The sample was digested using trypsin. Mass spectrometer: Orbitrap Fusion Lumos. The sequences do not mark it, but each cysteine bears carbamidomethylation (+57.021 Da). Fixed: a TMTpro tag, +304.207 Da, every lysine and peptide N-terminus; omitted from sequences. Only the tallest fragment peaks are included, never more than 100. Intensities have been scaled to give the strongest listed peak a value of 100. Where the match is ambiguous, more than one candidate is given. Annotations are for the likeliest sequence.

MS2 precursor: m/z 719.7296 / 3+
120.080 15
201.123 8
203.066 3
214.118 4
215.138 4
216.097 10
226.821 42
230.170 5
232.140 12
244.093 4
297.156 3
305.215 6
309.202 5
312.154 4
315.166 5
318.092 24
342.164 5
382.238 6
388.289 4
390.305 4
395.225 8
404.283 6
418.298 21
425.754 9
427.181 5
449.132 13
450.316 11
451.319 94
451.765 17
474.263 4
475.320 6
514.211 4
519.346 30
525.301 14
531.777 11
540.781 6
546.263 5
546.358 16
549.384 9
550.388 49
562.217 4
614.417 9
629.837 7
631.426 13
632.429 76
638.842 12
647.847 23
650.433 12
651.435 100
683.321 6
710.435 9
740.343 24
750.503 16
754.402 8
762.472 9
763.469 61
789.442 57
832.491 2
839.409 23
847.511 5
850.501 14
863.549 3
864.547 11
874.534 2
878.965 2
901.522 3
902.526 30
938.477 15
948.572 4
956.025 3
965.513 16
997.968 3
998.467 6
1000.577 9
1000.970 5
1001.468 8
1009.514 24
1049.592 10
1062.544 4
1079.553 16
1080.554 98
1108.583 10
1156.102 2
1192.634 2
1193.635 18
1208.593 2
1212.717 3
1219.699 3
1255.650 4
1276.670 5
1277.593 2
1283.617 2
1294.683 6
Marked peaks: y2+ (232.140) | y5+ (546.263) | y6+ (683.321) | y6++ (342.164) | y7+ (740.343) | y8+ (839.409) | y9+ (938.477) | y10+ (1009.514) | y11+ (1108.583) | y12+ (1255.650) | b1+ (404.283) | b2+ (475.320) | b3+ (546.358) | b6+ (789.442) | b7+ (902.526) | b8+ (1049.592) | b10+ (1219.699) | a7+ (874.534) | internal AAA (214.118) | internal AGD (244.093) | Imm-F (120.080) | cleaved tag (305.215)
Rank 1: VAAAGDLFVAVVGHQADGR
Est. probability: 0.99
Next best: n/a
Modified residues: only the fixed ones | Molecular formula: C89[13C]7H154N26[15N]2O28 | Theoretical neutral mass: 2156.1663 Da | Error: +0.3 ppm | Matched intensity: 22% | Bond coverage: 13 of 18 | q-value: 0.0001 | Observed mass: 2156.167 Da
Apparently also in the isolation window: LTLMSDDLTNVTVK (3+, m/z 720.08): y1+ (451.319) | b2+ (519.346) | y2+ (550.388) | b3+ (632.429) | y3+ (651.435) | y4+ (750.503) | b4+ (763.469) | b5+ (850.501) | y5+ (864.547) | b7+ (1080.554) | b8+ (1193.635) | b9+ (1294.683)